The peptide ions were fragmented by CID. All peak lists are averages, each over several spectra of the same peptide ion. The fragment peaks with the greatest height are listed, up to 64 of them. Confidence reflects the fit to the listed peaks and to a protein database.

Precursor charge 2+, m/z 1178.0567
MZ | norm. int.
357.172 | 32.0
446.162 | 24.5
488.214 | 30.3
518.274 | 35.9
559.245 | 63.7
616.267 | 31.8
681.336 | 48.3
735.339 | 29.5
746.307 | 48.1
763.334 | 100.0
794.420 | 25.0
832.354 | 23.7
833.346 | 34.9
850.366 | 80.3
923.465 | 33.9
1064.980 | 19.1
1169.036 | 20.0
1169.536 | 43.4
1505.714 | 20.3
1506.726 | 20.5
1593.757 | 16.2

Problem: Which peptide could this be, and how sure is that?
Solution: LNEMAGFSPNEEIELYEEIK, probability 99%

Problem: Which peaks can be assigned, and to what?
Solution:
  357.172 b3
  446.162 NEMA internal
  488.214 b4
  518.274 y4
  559.245 b5
  616.267 b6
  681.336 y5
  735.339 a7
  746.307 b7-NH3
  763.334 b7
  794.420 y6
  832.354 b8-H2O
  833.346 b8-NH3
  850.366 b8
  923.465 y7
  1169.036 parent-H2O++
  1169.536 parent-NH3++
  1505.714 y12
  1506.726 y12 13C

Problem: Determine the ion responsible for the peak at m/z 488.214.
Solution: The peak at m/z 488.214 is the ion b4, which here means the first 4 residues (LNEM), charge 1+.

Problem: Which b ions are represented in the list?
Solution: b3, b4, b5, b6, b7 and b8.